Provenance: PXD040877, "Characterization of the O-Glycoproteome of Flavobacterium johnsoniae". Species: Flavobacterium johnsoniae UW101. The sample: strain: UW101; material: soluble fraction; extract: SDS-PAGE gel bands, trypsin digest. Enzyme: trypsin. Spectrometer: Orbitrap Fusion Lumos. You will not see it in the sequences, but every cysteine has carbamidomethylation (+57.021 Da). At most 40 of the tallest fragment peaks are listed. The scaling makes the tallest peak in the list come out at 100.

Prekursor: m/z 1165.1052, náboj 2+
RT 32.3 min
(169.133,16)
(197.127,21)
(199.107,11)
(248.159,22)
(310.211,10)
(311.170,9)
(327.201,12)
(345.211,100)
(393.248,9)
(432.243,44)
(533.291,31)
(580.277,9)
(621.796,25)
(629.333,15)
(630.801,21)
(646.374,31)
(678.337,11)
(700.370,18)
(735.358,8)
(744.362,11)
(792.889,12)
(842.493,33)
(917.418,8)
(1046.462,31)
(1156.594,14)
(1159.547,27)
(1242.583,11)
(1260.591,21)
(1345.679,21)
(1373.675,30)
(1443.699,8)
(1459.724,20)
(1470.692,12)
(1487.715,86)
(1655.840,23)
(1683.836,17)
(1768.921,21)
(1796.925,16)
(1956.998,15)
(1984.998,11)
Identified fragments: 248.159 -> y_2 +TK; 345.211 -> y_3 +P; 432.243 -> y_4 +S; 533.291 -> y_5 +T; 646.374 -> y_6 +I; 842.493 -> y_8 +PV; 629.333 -> b_6; 700.370 -> b_7 +A; 917.418 -> b_9 +GC; 1046.462 -> b_10 +E; 1159.547 -> b_11 +L; 580.277 -> b_11(2+); 1260.591 -> b_12 +T; 630.801 -> b_12(2+); 1373.675 -> b_13 +L; 1487.715 -> b_14 +N; 744.362 -> b_14(2+); 792.889 -> b_15(2+) +P; 1683.836 -> b_16 +V; 1796.925 -> b_17 +I; 1984.998 -> b_19 +TS; 327.201 -> y_3-H2O; 1242.583 -> b_12-H2O; 621.796 -> b_12-H2O(2+); 678.337 -> b_13-H2O(2+); 1470.692 -> b_14-NH3; 735.358 -> b_14-H2O(2+); 1345.679 -> a_13; 1459.724 -> a_14; 1655.840 -> a_16; 1768.921 -> a_17; 1956.998 -> a_19; 1156.594 -> precursor-NH3(2+); 169.133 -> internal-PV-CO; 197.127 -> internal-PV; 199.107 -> internal-PT; 310.211 -> internal-PVI; 311.170 -> internal-NPV
Peptide: RTGTNVAGCELTLNPVITSPTK (prob. 99%)
Modified residues: only the fixed ones
Elemental formula: C98H169N29O34S
Mass error: -6.4 ppm
Backbone bonds with an ion: 14 of 21
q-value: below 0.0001
Order not shown by the fragments: R1-V6, G8-C9, T21-K22